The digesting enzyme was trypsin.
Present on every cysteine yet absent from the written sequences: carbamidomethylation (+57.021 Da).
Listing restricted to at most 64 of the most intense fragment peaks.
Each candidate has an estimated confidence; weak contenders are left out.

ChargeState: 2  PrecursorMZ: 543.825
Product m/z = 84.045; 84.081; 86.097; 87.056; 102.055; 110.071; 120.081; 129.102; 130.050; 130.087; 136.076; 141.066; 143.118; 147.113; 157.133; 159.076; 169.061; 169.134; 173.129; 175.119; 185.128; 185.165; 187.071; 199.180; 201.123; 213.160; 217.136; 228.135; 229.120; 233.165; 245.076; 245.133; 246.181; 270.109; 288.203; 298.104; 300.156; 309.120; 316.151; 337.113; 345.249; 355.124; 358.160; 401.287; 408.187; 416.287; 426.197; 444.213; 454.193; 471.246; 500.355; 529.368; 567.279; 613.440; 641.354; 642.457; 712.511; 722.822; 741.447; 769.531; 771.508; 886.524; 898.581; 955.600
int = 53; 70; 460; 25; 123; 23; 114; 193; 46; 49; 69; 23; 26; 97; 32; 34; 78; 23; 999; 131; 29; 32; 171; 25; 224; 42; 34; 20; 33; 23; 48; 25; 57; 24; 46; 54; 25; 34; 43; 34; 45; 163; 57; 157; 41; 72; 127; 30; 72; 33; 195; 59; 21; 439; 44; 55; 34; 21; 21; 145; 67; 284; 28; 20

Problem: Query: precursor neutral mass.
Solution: Evaluating 2 × (m/z − 1.00728) gives 1085.635 Da.

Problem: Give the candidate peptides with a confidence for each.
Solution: {"SIDELIAVVK": 0.99}

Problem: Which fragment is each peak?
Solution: 84.045 [E-H2O immonium], 84.081 [K-NH3 immonium], 86.097 [L/I immonium], 102.055 [E immonium], 129.102 [y1-H2O], 130.087 [y1-NH3], 147.113 [y1], 157.133 [int(IA-CO)], 173.129 [a2], 185.128 [int(IA)], 201.123 [b2], 229.120 [int(ID)], 245.076 [int(DE)], 246.181 [y2], 316.151 [b3], 345.249 [y3], 358.160 [int(IDE)], 416.287 [y4], 471.246 [int(IDEL)], 529.368 [y5], 642.457 [y6], 886.524 [y8]

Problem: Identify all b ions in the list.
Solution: b2 and b3.

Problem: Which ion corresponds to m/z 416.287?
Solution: You are looking at y4 at m/z 416.287, which corresponds to the last 4 residues (AVVK), charge 1+.

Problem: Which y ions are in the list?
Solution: y1, y2, y3, y4, y5, y6 and y8.